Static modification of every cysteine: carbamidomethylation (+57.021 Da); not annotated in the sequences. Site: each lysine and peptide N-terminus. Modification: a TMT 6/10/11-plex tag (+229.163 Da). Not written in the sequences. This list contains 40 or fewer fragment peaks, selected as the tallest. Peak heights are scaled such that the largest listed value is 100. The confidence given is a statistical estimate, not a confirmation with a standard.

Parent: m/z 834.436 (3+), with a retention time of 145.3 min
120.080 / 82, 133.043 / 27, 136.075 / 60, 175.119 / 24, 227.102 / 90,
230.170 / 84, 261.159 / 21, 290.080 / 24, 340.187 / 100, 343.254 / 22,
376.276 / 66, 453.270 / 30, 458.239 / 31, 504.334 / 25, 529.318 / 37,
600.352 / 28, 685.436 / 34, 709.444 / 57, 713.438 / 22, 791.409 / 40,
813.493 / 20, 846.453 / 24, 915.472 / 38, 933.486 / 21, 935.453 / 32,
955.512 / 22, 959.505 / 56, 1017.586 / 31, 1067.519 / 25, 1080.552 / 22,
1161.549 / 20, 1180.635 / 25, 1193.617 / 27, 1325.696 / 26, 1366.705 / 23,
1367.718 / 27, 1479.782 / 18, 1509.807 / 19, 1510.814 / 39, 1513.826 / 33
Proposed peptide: GTTGTQASFLQLFEGDDQK (probable)
PTMs: only the fixed ones
Calculated mass: 2500.2851 Da
Share of listed intensity explained: 29%
Bonds covered: 7 of 18
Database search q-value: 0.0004
Protein: Adenylosuccinate lyase (ADSL, A0ABI8ADP7)
Protein positions: 206-224
Taxon: Felis catus
Residues whose order the peaks leave open: G1-A7, L10-L12, F13-E14, G15-D17
Fragment assignments: 120.080 = immonium F; 230.170 = whole tag; 376.276 = y1; 504.334 = y2; 791.409 = y5; 846.453 = b7; 915.472 = b8-H2O; 933.486 = b8; 1067.519 = y7; 1080.552 = b9

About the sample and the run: Species: Felis catus. Experimental condition: material: kidney medulla. Enzymatic digestion was performed using trypsin. Instrument used: Orbitrap Fusion Lumos.